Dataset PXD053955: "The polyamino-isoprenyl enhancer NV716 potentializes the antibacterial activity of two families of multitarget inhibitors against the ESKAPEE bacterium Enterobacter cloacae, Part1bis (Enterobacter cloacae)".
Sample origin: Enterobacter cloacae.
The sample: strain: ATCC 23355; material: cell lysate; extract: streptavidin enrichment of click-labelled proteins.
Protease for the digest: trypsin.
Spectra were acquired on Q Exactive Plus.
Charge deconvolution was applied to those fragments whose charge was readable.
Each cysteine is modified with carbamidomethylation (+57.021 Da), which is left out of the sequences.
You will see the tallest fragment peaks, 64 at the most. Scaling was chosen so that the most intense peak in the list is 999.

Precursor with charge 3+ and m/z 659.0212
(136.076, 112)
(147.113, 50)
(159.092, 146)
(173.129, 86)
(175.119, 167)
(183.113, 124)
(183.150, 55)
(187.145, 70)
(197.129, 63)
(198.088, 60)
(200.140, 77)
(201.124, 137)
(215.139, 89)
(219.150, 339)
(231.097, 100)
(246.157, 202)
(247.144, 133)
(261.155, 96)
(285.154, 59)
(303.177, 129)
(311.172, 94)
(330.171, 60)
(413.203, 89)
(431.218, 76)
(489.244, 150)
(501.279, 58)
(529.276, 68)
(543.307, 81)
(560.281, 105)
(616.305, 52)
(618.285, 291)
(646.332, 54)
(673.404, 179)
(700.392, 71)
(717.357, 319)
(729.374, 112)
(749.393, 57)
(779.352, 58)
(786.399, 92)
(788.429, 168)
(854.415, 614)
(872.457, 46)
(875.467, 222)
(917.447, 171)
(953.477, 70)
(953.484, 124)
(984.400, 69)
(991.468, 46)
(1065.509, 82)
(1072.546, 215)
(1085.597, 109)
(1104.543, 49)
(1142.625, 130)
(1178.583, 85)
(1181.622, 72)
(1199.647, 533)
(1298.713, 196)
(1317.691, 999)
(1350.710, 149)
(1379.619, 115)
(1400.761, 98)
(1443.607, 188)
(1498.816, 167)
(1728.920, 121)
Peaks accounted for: 147.113 (y1+ +K), 261.155 (y2+ +N), 673.404 (y6+), 788.429 (y7+ +N(deam)), 875.467 (y8+ +S), 1085.597 (y10+ +PL), 543.307 (y10++), 1142.625 (y11+ +G), 1199.647 (y12+ +G), 1298.713 (y13+ +V), 700.392 (y14++ +T), 1498.816 (y15+ +V), 1728.920 (y17+ +TE), 247.144 (b2+ +VF), 1181.622 (y12-H2O+), 872.457 (b9-H2O+), 219.150 (a2+), 311.172 (int(VGGP)), 413.203 (int(PLSN(deam))), 431.218 (int(TEVT))
Likeliest peptide: VFTEVTVGGPLSN(deam)NKGINK
Confidence: strong
PTMs: deamidation on N13; Chemical formula: C87H143N23O29; Calculated monoisotopic mass: 1974.0422 Da; Mass error: -0.2 ppm; Explained intensity: 32%; Backbone bonds with an ion: 12 of 18; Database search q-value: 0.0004; Measured neutral mass: 1974.042 Da; Stretches of unproven order: V1-F2, T3-E4, P10-L11, N14-I17